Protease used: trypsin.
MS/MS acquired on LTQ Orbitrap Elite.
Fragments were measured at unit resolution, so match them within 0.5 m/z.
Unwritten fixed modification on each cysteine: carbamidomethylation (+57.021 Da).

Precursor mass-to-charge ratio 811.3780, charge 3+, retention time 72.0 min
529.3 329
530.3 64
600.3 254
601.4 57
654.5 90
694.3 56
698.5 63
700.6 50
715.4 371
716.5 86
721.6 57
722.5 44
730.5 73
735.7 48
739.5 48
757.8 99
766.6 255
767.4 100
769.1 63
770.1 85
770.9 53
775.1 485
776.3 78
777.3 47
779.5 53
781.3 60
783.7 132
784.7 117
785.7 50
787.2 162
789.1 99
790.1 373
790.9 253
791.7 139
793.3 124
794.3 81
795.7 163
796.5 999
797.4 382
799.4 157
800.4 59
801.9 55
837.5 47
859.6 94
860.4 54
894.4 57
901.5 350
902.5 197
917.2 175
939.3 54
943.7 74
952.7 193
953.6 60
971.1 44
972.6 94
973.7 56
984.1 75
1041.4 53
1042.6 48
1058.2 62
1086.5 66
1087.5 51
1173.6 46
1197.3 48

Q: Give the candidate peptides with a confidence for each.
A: FKMDGDSIFAFSNAWDAPLGSR (0.90)

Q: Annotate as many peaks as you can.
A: y5 (529.3), y6 (600.3), y7 (715.4), y8 (901.5), y9 (972.6), y11 (1173.6), y14^2 (770.1), b6 (694.3), b7 (781.3), b8 (894.4), b9 (1041.4), b14^2 (766.6), b15^2 (859.6), b16^2 (917.2), b17^2 (952.7), y5 M+1 (530.3), y6 M+1 (601.4), y7 M+1 (716.5), y8 M+1 (902.5), y9 M+1 (973.7)

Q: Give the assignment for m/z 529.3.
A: mz=529.3; ion=y5; description=the last 5 residues (PLGSR), charge 1+

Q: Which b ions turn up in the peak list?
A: b6, b7, b8, b9, b14, b15, b16 and b17.